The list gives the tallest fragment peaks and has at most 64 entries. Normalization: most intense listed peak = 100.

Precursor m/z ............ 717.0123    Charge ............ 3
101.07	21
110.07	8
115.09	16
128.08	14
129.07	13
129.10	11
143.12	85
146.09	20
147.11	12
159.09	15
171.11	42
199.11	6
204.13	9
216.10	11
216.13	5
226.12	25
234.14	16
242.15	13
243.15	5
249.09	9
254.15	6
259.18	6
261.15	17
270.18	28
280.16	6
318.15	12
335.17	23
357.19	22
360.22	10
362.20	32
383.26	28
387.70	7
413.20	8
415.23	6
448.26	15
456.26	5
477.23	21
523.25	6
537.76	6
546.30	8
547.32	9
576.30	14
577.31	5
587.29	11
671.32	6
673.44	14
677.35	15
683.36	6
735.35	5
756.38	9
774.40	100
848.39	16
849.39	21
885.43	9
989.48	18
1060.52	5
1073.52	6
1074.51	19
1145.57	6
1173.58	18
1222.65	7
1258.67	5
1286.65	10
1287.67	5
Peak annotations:
* 101.07 = imm. Q
* 110.07 = imm. H
* 129.07 = int. GA
* 129.10 = y1-H2O
* 143.12 = a2
* 147.11 = y1
* 171.11 = b2
* 199.11 = int. PT
* 216.10 = int. SQ
* 216.13 = y2-H2O
* 226.12 = int. QP
* 234.14 = y2
* 249.09 = int. M(+15.99)T
* 254.15 = b3-CH4SO
* 318.15 = b3
* 362.20 = y4
* 387.70 = y8²⁺
* 413.20 = int. PTVD
* 477.23 = y5
* 576.30 = y6
* 677.35 = y7
* 756.38 = y8-H2O
* 774.40 = y8
* 885.43 = y9-NH3
* 989.48 = y10
* 1060.52 = y11
Candidate: GLM(+15.99)TTIHAM(+15.99)TASQPTVDGASK [99%]
PTMs: oxidation on M3 and oxidation on M9; Calculated mass: 2148.0191 Da; Precursor mass error: -1.9 ppm; Cleavages seen: 11 of 20; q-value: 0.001; Neutral mass: 2148.015 Da; Order not shown by the fragments: G1-L2, T4-T10, S12-Q13, G18-A19

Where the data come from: Sample origin: Prorocentrum donghaiense. Recorded for this sample: material: cells (field phytoplankton); setting: coastal sea, dinoflagellate bloom area; extract: tryptic peptides, high-pH reversed-phase fraction. The proteins underwent trypsin digestion. MS2 spectra: HCD, acquired on Q Exactive HF.